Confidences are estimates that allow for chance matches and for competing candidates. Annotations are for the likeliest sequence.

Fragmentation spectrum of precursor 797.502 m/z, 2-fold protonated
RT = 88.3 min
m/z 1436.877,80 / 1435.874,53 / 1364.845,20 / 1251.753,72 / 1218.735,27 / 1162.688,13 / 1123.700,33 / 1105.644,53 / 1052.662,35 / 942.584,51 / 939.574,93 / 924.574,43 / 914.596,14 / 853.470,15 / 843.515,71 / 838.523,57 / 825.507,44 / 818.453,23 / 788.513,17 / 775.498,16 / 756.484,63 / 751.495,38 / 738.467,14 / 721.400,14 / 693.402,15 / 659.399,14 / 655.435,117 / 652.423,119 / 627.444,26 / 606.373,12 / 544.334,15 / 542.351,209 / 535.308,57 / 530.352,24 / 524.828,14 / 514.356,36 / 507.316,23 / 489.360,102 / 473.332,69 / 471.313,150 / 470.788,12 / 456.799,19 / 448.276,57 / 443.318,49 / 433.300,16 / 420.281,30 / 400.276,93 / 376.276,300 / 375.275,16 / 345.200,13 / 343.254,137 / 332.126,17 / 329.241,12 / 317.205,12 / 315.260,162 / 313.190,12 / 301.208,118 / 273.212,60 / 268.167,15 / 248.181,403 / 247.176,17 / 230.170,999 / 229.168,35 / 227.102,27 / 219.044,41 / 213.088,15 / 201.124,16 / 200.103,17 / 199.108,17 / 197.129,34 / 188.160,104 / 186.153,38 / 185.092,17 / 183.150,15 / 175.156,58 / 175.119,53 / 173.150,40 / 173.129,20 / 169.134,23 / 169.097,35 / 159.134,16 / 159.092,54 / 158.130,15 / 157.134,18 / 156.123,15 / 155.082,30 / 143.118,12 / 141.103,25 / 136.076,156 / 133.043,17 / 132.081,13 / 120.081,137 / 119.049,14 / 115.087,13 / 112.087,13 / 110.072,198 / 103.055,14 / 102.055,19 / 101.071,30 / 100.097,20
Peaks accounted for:
- 376.276: y1
- 489.360: y2
- 652.423: y3
- 751.495: y4
- 838.523: y5
- 939.574: y6
- 1052.662: y7
- 1123.700: y8
- 1251.753: y10
- 343.254: b1
- 400.276: b2
- 471.313: b3
- 542.351: b4
- 655.435: b5
- 756.484: b6
- 843.515: b7
- 942.584: b8
- 1105.644: b9
- 1218.735: b10
- 738.467: b6-H2O
- 825.507: b7-H2O
- 924.574: b8-H2O
- 315.260: a1
- 443.318: a3
- 514.356: a4
- 627.444: a5
- 200.103: int(GAA)
- 313.190: int(GAAI)
- 136.076: imm(Y)
- 230.170: intact tag
ID: (+229.16)-IGAAITSVYLK(+229.16)
Reliability: confident, 99%
Bond coverage: 10 of 10
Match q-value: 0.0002
Protein: Complement component C8 beta chain (C8B, F1N102)
Species: Bos taurus
Measured neutral mass: 1592.989 Da
Stretches of unproven order: none

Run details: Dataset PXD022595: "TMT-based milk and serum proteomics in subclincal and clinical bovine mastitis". Organism: Bos taurus. Recorded for this sample: material: serum. Proteolysis: trypsin. The instrument used was Q Exactive.